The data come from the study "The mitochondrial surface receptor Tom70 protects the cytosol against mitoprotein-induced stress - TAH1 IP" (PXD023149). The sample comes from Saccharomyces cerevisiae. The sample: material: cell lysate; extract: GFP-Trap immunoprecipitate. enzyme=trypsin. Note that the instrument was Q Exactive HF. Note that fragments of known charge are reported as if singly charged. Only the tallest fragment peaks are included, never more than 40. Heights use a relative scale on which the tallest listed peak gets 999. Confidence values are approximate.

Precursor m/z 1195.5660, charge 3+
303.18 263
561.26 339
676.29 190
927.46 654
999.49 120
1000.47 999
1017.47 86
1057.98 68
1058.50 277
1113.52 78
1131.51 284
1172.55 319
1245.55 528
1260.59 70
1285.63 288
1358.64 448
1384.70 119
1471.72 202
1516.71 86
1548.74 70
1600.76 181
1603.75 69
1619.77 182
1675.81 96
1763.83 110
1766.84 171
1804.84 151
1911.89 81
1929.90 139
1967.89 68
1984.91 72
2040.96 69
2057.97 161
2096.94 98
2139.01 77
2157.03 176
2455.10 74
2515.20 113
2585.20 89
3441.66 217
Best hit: ADAQQNKFNKDQQSAFYEILNMPNLN(+0.98)EEQR, 90%
Mods: deamidation on N26; Molecular formula: C153H234N44O54S; Explained intensity: 55%; Cleavages seen: 14 of 29; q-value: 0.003; Protein match: Immunoglobulin G-binding protein A (spa, P38507); Position in protein: 93-122; Precursor neutral mass: 3583.676 Da
Assignments: 303.18 -> y2 | 561.26 -> y4 | 676.29 -> y5 | 1000.47 -> y8 | 1131.51 -> y9 | 1245.55 -> y10 | 1358.64 -> y11 | 1471.72 -> y12 | 1600.76 -> y13 | 1763.83 -> y14 | 1017.47 -> b9 | 1260.59 -> b11 | 1516.71 -> b13 | 1603.75 -> b14 | 1984.91 -> b17 | 2585.20 -> b22 | 1804.84 -> b16-NH3 | 1967.89 -> b17-NH3 | 2096.94 -> b18-NH3